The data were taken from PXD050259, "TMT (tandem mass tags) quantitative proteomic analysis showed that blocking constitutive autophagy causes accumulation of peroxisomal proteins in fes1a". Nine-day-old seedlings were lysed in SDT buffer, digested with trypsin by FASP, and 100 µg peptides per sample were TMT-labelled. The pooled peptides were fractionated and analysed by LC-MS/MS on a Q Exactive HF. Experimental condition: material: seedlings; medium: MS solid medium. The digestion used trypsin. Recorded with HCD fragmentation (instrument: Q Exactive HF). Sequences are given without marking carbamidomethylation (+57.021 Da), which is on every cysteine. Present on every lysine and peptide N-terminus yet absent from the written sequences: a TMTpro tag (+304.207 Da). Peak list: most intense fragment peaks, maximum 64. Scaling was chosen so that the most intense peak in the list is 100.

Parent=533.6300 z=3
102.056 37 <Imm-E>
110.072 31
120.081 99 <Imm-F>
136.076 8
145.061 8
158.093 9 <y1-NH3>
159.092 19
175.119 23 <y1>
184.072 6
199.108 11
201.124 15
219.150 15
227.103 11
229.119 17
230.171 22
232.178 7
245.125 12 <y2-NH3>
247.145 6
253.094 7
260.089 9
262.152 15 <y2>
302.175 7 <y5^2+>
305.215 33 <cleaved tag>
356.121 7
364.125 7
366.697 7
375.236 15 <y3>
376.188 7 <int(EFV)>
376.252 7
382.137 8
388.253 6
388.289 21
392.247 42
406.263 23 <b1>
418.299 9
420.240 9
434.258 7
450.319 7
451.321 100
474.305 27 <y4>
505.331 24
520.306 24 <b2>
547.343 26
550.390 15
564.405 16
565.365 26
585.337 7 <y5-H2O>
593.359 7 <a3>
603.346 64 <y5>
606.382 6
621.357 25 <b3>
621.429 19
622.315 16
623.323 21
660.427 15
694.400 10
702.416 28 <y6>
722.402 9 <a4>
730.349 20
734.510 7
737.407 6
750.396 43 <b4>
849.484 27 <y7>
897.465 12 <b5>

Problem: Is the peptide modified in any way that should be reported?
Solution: Modifications to report: none.

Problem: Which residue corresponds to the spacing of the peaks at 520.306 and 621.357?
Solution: Spacing 101.051 -> threonine (T), residue mass 101.048.

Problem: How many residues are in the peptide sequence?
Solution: The peptide has 11 residues.

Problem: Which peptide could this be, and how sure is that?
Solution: TNTEFVEVLSR, high

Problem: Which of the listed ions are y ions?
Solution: y1, y2, y3, y4, y5, y6 and y7.

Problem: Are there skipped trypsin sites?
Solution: No, none.

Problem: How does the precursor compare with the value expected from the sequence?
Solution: The theoretical m/z is 533.6285, which gives an error of +2.8 ppm.

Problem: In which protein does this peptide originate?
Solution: Diaminopimelate epimerase, chloroplastic (DAPF, Q9LFG2), residues 277 to 287 (shared; other genes: 3).